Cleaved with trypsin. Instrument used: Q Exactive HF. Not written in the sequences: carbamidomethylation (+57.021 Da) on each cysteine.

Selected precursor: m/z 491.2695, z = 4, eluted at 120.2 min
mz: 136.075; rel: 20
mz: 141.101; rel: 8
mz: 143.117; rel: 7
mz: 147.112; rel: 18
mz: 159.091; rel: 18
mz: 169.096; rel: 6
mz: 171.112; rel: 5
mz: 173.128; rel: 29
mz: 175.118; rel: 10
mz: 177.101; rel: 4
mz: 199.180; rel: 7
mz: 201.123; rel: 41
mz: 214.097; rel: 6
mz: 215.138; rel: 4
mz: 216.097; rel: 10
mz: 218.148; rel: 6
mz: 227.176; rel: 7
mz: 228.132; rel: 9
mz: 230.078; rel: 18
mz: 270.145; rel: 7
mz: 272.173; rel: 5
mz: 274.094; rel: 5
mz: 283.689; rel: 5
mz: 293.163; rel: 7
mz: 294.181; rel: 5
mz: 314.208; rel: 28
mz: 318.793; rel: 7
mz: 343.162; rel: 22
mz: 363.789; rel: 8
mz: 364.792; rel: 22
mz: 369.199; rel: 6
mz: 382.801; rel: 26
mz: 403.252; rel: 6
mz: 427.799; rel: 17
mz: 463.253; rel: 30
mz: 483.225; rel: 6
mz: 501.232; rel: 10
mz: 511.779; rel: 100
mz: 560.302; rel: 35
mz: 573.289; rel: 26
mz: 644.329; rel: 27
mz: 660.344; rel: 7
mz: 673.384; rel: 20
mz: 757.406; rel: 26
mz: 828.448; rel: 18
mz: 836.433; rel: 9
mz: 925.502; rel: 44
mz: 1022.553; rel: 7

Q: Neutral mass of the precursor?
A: The expression (m/z − 1.00728) × 4 evaluates to 1961.049 Da.

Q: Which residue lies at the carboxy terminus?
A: Arginine (R).

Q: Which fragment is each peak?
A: y1 +R at 175.12, y3 +GH at 369.20, y5 +GF at 573.29, y6 +A at 644.33, y7 +L at 757.41, y8 +A at 828.45, y9 +P at 925.50, y9++ at 463.25, y10 +P at 1022.55, y10++ at 511.78, b3 +TGG at 216.10, b6 +LGD at 501.23, b6-H2O at 483.23, internal PA-CO at 141.10, internal GL-CO at 143.12, internal PA at 169.10, internal GL at 171.11, internal GGL at 228.13, internal GLGD at 343.16

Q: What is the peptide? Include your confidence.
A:
* TGGLGDVLGGLPPALAGFGHR (prob. 0.99)

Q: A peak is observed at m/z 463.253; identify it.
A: The ion y9++ gives the peak at m/z 463.253; it corresponds to the last 9 residues (PALAGFGHR), charge 2+.